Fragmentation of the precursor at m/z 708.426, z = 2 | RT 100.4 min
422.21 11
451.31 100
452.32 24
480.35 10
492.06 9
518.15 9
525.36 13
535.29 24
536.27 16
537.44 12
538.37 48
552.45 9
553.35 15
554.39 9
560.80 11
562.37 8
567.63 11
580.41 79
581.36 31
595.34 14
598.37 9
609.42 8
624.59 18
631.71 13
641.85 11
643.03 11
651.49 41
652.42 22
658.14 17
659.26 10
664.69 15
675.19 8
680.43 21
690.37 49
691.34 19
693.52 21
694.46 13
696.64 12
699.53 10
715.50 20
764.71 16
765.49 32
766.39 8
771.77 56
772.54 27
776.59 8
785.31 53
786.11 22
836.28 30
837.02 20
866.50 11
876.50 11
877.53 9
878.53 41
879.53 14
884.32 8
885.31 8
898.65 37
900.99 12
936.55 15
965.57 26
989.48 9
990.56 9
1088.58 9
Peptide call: [TMTpro]-M[Oxidation]EALISK[TMTpro] (0.45); or [TMTpro]-FEIAAEK[TMTpro] (0.40); or [TMTpro]-TMDITVK[TMTpro] (0.15)
Different peptides fit this precursor.
Neutral mass: 1414.837 Da
What each peak is (best match):
y1+: 451.31
b1+: 452.32
y2+: 538.37
a2+: 553.35
y3+: 651.49
b3+: 652.42
parent-H2O++: 699.53
y4+: 764.71
b4+: 765.49
b4+ isotope: 766.39
b5+: 878.53
b5+ isotope: 879.53
b6+: 965.57

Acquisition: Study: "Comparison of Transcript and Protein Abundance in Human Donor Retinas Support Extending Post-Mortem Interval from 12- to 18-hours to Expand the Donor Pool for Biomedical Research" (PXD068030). The biological material was derived from Homo sapiens. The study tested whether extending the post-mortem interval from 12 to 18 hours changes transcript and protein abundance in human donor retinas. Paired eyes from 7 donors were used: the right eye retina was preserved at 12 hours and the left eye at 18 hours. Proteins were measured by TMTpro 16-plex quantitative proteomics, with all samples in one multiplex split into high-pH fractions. Recorded for this sample: material: retina (macular punch inferior to fovea); mixed in multiplex: post-mortem interval 12 h and 18 h, 7 donors; fraction: high pH fraction 29% acetonitrile. Proteolysis was carried out with trypsin. Acquisition details: instrument Orbitrap Eclipse, fragmentation CID. Fragment tolerance: 0.5 m/z.